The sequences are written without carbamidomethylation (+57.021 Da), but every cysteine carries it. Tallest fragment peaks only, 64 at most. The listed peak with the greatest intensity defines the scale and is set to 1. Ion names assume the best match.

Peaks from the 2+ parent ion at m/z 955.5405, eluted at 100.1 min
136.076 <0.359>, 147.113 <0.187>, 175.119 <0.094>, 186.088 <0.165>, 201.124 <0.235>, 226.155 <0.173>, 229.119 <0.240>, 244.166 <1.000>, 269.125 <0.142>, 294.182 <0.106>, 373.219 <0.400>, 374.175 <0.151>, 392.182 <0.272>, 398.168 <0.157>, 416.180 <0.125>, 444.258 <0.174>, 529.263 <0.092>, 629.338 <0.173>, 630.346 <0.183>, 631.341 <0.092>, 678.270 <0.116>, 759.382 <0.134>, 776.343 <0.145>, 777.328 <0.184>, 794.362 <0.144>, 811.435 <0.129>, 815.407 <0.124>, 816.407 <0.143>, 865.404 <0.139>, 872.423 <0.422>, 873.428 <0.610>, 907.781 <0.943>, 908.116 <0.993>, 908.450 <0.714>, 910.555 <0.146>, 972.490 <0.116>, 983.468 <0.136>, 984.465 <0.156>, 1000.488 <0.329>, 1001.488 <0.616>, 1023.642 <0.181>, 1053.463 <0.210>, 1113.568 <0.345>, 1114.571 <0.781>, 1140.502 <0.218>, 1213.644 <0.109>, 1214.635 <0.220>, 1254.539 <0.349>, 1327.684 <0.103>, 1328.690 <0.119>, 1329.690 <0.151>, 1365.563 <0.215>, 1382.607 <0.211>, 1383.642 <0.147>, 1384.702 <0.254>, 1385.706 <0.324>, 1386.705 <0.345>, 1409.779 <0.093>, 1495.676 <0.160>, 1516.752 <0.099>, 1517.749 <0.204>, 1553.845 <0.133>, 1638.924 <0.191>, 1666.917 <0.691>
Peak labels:
mz,ion
147.113,y1
226.155,y2-H2O
244.166,y2
630.346,y6
910.555,b8
1023.642,b9
1409.779,b12
1553.845,b14
1638.924,a15
1666.917,b15
Suggested sequence: IARNTQIIIQEESGIPK
Probability: 99%
Modified residues: none | Formula: C83H144N24O27 | Precursor mass error: +1.7 ppm | Bonds covered: 7 of 16 | Protein: Methylmalonyl-CoA mutase, mitochondrial (Mmut, P16332) | Precursor neutral mass: 1909.066 Da
Likely co-fragmented peptide: NATELQNSGMSEEELMK (2+, m/z 955.93): b2 186.088, b4 416.180, b5 529.263, y7 865.404, y9 1053.463, y10 1140.502, y11 1254.539, y13 1495.676

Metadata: In terms of species, the sample is from Mus musculus. Conditions of this sample: material: primary hepatocytes; genotype: liver-specific Cluh knockout. Protease used: trypsin. Spectra were recorded on Q Exactive using HCD fragmentation.